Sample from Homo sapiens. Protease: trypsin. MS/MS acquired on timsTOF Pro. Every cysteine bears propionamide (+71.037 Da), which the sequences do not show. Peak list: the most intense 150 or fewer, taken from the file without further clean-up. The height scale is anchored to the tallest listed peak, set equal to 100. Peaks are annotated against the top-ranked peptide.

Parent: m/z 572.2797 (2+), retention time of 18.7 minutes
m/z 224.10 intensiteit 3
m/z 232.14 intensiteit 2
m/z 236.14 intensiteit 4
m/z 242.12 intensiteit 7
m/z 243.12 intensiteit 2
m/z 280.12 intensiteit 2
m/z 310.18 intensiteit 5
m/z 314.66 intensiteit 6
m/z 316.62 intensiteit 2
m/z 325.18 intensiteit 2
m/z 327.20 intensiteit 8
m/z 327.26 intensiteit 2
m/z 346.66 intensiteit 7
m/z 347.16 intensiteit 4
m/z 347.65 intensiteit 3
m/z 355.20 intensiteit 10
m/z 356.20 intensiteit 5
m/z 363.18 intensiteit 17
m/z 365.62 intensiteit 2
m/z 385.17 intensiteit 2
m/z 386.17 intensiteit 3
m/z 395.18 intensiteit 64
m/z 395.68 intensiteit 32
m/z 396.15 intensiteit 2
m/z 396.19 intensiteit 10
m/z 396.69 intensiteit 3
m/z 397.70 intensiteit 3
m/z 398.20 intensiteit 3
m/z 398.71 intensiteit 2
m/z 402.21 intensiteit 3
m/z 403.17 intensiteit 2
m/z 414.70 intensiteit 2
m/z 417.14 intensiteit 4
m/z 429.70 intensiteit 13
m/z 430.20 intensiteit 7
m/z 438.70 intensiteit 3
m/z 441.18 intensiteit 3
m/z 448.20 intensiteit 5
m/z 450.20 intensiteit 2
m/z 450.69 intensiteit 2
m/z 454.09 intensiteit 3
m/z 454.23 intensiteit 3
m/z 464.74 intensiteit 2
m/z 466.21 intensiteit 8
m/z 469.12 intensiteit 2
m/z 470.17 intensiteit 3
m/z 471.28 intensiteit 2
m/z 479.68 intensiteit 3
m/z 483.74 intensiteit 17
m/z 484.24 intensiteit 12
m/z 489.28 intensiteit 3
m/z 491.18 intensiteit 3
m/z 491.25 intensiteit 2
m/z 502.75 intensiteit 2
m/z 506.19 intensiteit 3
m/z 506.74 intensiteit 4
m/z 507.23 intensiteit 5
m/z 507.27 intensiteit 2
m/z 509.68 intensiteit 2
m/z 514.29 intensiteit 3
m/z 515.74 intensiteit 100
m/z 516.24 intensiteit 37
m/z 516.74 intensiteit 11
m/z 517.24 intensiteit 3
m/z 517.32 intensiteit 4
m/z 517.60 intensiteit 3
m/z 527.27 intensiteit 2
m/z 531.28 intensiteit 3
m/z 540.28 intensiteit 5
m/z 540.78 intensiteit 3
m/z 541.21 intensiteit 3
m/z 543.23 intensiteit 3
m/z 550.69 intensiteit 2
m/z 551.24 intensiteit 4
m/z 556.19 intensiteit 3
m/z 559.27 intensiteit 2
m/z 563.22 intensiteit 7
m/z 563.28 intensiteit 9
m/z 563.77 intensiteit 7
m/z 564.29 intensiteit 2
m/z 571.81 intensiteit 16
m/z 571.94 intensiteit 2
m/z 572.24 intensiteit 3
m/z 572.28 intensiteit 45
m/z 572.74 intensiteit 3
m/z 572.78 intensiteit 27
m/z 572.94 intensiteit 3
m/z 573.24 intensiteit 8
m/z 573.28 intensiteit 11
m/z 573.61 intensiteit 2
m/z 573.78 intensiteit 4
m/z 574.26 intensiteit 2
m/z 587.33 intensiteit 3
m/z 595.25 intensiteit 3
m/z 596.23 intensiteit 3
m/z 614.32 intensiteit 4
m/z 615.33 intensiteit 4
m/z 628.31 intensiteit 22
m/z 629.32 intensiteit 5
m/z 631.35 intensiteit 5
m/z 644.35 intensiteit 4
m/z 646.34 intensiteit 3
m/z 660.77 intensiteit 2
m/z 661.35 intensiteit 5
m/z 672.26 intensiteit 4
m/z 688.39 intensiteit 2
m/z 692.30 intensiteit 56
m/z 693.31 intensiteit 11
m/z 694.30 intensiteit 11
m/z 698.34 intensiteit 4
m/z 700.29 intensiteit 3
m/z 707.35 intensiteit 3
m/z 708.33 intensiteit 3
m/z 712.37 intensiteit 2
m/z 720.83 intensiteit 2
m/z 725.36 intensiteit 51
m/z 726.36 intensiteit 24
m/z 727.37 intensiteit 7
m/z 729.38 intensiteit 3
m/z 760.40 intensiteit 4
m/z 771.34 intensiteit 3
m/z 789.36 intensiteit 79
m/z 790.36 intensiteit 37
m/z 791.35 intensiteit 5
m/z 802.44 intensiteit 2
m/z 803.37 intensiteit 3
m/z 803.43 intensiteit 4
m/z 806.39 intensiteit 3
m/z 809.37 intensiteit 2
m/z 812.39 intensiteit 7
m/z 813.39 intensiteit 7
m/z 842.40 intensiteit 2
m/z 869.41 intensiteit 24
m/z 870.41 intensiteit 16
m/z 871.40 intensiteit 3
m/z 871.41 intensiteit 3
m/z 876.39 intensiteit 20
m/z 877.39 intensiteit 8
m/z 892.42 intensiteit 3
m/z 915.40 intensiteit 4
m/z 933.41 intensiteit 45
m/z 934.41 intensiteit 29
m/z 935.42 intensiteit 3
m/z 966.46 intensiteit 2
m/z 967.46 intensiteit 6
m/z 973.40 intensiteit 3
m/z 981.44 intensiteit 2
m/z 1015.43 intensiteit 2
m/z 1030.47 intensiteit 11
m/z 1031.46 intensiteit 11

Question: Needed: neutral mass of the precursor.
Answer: First m/z − 1.00728, then × 2: 1142.545 Da.

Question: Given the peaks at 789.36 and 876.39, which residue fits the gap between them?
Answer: The two peaks differ by 87.03; this matches serine (S), residue mass 87.03.

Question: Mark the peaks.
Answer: 314.66: y6-CH4SO²⁺, 327.20: a4, 346.66: y6²⁺, 347.16: y6²⁺ iso1, 355.20: b4, 363.18: y7-CH4SO²⁺, 395.18: y7²⁺, 395.68: y7²⁺ iso1, 396.19: y7²⁺ iso2, 396.69: y7²⁺ iso3, 429.70: y8-H2O²⁺, 430.20: y8-H2O²⁺ iso1, 438.70: y8²⁺, 448.20: y4-H2O, 466.21: y4, 483.74: y10-CH4SO²⁺, 484.24: y10-CH4SO²⁺ iso1, 515.74: y10²⁺, 516.24: y10²⁺ iso1, 516.74: y10²⁺ iso2, 517.24: y10²⁺ iso3, 540.28: p-CH4SO²⁺, 540.78: p-CH4SO²⁺ iso1, 563.28: p-H2O²⁺, 563.77: p-H2O²⁺ iso1, 572.28: p²⁺, 572.78: p²⁺ iso1, 573.28: p²⁺ iso2, 573.78: p²⁺ iso3, 595.25: y5, 628.31: y6-CH4SO, 692.30: y6, 693.31: y6 iso1, 725.36: y7-CH4SO, 726.36: y7-CH4SO iso1, 727.37: y7-CH4SO iso2, 771.34: y7-H2O, 789.36: y7, 790.36: y7 iso1, 791.35: y7 iso2, 812.39: y8-CH4SO, 869.41: y9-CH4SO, 870.41: y9-CH4SO iso1, 871.41: y9-CH4SO iso2, 876.39: y8, 877.39: y8 iso1, 915.40: y9-H2O, 933.41: y9, 934.41: y9 iso1, 935.42: y9 iso2, 966.46: y10-CH4SO, 1030.47: y10, 1031.46: y10 iso1

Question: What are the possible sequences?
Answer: IPGSPPESM[+15.9949]GR
P(correct): 0.99